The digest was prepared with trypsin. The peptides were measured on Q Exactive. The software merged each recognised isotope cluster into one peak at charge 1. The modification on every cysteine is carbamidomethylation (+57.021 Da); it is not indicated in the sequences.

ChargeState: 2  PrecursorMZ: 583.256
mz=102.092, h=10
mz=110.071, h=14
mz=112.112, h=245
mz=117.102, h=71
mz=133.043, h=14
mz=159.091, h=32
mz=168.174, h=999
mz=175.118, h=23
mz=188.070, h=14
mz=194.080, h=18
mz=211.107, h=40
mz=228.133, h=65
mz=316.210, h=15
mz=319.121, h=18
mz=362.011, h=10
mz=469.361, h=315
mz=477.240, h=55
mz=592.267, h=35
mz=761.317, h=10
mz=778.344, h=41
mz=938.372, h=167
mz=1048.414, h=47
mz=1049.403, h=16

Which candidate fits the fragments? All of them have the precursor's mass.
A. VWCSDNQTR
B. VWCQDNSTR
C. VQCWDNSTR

The answer is VQCWDNSTR, option C.

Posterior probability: 99%
Assigned peaks:
133.043 → imm(C(cam))
159.091 → imm(W)
175.118 → y_1
211.107 → b_2-NH3
228.133 → b_2
477.240 → y_4
592.267 → y_5
761.317 → y_6-NH3
778.344 → y_6
938.372 → y_7
1048.414 → y_8-H2O
1049.403 → y_8-NH3